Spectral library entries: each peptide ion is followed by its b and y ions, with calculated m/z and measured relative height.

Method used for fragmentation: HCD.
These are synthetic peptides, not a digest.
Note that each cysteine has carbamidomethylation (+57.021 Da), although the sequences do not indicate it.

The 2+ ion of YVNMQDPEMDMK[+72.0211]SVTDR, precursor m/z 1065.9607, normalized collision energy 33
175.119 / 250 (y1)
263.139 / 159 (b2)
290.146 / 37 (y2)
377.182 / 396 (b3)
391.194 / 89 (y3)
490.262 / 57 (y4)
508.222 / 42 (b4)
577.294 / 129 (y5)
751.308 / 44 (b6)
777.410 / 92 (y6)
908.451 / 264 (y7)
1023.478 / 121 (y8)
1154.518 / 112 (y9)
1283.561 / 50 (y10)
1380.613 / 999 (y11)
1495.640 / 221 (y12)
1623.699 / 81 (y13)
1754.739 / 37 (y14)

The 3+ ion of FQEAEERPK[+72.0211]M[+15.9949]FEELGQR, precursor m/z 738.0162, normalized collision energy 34
175.119 / 999 (y1)
276.134 / 337 (b2)
405.177 / 90 (b3)
473.283 / 99 (y4)
602.326 / 92 (y5)
731.368 / 94 (y6)
804.396 / 129 (y12++)
878.437 / 108 (y7)
904.436 / 249 (y14++)
968.957 / 516 (y15++)

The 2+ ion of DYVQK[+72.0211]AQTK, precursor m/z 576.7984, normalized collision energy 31
147.113 / 125 (y1)
248.160 / 254 (y2)
279.098 / 999 (b2)
324.190 / 12 (y5++)
376.219 / 153 (y3)
378.166 / 140 (b3)
388.219 / 97 (y6++)
437.753 / 132 (y7++)
447.256 / 436 (y4)
453.222 / 3 (b7++)
506.225 / 16 (b4)
519.285 / 8 (y8++)
647.372 / 627 (y5)
706.341 / 25 (b5)
775.431 / 711 (y6)
777.378 / 9 (b6)
874.499 / 500 (y7)
905.436 / 4 (b7)
1006.484 / 4 (b8)

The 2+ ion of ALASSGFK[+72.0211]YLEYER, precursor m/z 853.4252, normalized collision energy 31
175.119 / 685 (y1)
185.128 / 999 (b2)
256.166 / 284 (b3)
304.162 / 107 (y2)
430.230 / 56 (b5)
467.225 / 166 (y3)
487.251 / 17 (b6)
596.267 / 150 (y4)
610.303 / 13 (y8++)
620.316 / 87 (b11++)
638.814 / 68 (y9++)
709.352 / 172 (y5)
834.436 / 41 (b8)
872.415 / 349 (y6)
997.499 / 59 (b9)
1072.531 / 308 (y7)
1219.599 / 106 (y8)
1239.626 / 33 (b11)
1276.621 / 282 (y9)
1363.653 / 190 (y10)
1450.685 / 151 (y11)
1521.722 / 152 (y12)
1531.731 / 45 (b13)

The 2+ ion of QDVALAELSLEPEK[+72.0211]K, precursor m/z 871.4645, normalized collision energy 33
147.113 / 670 (y1)
244.093 / 119 (b2)
343.161 / 676 (b3)
414.198 / 84 (b4)
527.282 / 898 (b5)
598.320 / 999 (b6)
727.362 / 933 (b7)
840.446 / 760 (b8)

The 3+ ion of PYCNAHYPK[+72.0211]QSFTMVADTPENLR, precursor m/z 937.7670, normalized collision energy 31
175.119 / 351 (y1)
261.123 / 103 (b2)
266.148 / 12 (y4++)
288.203 / 310 (y2)
314.674 / 21 (y5++)
402.246 / 46 (y3)
507.764 / 45 (y9++)
628.341 / 530 (y5)
729.389 / 552 (y6)
743.293 / 12 (b6)
833.870 / 43 (b13++)
844.416 / 552 (y7)
906.356 / 14 (b7)
915.453 / 999 (y8)
948.924 / 223 (b15++)
953.472 / 11 (y16++)
1014.521 / 518 (y9)
1103.533 / 25 (y18++)
1145.562 / 964 (y10)
1196.073 / 17 (y20++)
1246.610 / 292 (y11)
1331.584 / 20 (b10)
1480.710 / 34 (y13)

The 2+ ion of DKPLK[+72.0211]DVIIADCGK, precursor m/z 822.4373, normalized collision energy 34
147.113 / 629 (y1)
204.134 / 999 (y2)
244.129 / 540 (b2)
341.182 / 177 (b3)
454.266 / 193 (b4)
654.382 / 365 (b5)
720.874 / 68 (b12++)
764.924 / 95 (y13++)
769.409 / 386 (b6)
868.477 / 429 (b7)
981.562 / 650 (b8)
990.492 / 153 (y9)
1094.646 / 287 (b9)
1165.683 / 149 (b10)
1280.710 / 239 (b11)
1497.762 / 56 (b13)

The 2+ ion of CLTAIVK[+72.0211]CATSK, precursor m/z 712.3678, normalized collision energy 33
147.113 / 987 (y1)
234.145 / 595 (y2)
335.193 / 997 (y3)
406.230 / 999 (y4)

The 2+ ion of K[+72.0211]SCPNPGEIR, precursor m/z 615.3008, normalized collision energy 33
175.119 / 982 (y1)
288.155 / 315 (b2)
288.203 / 331 (y2)
343.185 / 23 (y6++)
417.246 / 52 (y3)
474.267 / 70 (y4)
571.320 / 489 (y5)
685.363 / 96 (y6)
782.416 / 999 (y7)

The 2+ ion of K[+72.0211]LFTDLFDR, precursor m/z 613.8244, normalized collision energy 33
175.119 / 999 (y1)
290.146 / 11 (y2)
314.207 / 53 (b2)
437.214 / 17 (y3)
461.276 / 25 (b3)
550.298 / 64 (y4)
665.325 / 33 (y5)
766.373 / 85 (y6)
913.441 / 283 (y7)
1026.526 / 108 (y8)

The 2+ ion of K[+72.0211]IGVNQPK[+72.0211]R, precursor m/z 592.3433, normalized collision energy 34
175.119 / 56 (y1)
314.207 / 88 (b2)
371.229 / 82 (b3)
375.235 / 10 (y2)
470.297 / 17 (b4)
472.288 / 162 (y3)
492.285 / 6 (y8++)
584.340 / 10 (b5)
600.346 / 51 (y4)
712.399 / 8 (b6)
714.389 / 205 (y5)
813.458 / 65 (y6)
870.479 / 999 (y7)
983.563 / 139 (y8)

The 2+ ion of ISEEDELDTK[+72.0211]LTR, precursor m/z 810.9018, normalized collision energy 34
175.119 / 121 (y1)
201.123 / 999 (b2)
276.167 / 93 (y2)
330.166 / 45 (b3)
389.251 / 75 (y3)
459.209 / 30 (b4)
574.235 / 27 (b5)
589.367 / 85 (y4)
690.414 / 270 (y5)
703.278 / 17 (b6)
805.441 / 364 (y6)
918.525 / 292 (y7)
1047.568 / 192 (y8)
1162.595 / 324 (y9)
1291.638 / 187 (y10)
1420.680 / 69 (y11)
1507.712 / 173 (y12)

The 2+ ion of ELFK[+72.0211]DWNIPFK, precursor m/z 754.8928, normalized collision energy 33
147.113 / 145 (y1)
243.134 / 205 (b2)
294.181 / 173 (y2)
390.202 / 25 (b3)
391.234 / 999 (y3)
503.237 / 13 (b7++)
504.318 / 96 (y4)
560.295 / 15 (y8++)
590.318 / 11 (b4)
618.361 / 56 (y5)
633.830 / 7 (y9++)
705.345 / 10 (b5)
804.440 / 128 (y6)
891.425 / 9 (b6)
919.467 / 331 (y7)
1118.552 / 10 (b8)
1119.583 / 157 (y8)
1266.652 / 74 (y9)